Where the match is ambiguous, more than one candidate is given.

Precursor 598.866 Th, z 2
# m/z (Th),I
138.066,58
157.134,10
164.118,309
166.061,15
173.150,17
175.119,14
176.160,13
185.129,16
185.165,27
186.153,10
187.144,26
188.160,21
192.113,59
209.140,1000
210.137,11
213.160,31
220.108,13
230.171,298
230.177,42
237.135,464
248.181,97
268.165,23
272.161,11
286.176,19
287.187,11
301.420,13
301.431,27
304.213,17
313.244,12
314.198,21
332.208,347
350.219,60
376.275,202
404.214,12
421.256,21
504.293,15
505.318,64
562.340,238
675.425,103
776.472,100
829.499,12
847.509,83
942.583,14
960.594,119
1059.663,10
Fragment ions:
376.275  y1
505.318  y2
562.340  y3
675.425  y4
776.472  y5
847.509  y6
960.594  y7
1059.663  y8
237.135  b2
350.219  b3
421.256  b4
829.499  y6-H2O
942.583  y7-H2O
332.208  b3-H2O
504.293  b5-H2O
209.140  a2
157.134  internal LA-CO
185.129  internal LA
185.165  internal VL-CO
213.160  internal VL
268.165  internal LAT-H2O
272.161  internal TLG
286.176  internal LAT
230.171  whole tag
Rank 1: HVLATLGEK(tmt)
ID confidence: confident, 99%
Modifications: a TMT 6/10/11-plex tag on K9
Chemical formula: C51[13C]4H94N13[15N]O15
Calculated monoisotopic mass: 1195.7128 Da
Intensity explained: 80%
Measured neutral mass: 1195.717 Da

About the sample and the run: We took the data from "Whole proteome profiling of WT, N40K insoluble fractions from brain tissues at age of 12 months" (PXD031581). The material is from Mus musculus. Sample details: run type: fraction series; material: hippocampus; time: 12 months of age; extract: RIPA-insoluble fraction (8 M urea, 2% SDS); tmt mix: wild type and N40K transgenic; fraction: 33. Proteins were subjected to digestion with trypsin. Tandem mass spectra were obtained on Q Exactive HF by means of HCD fragmentation.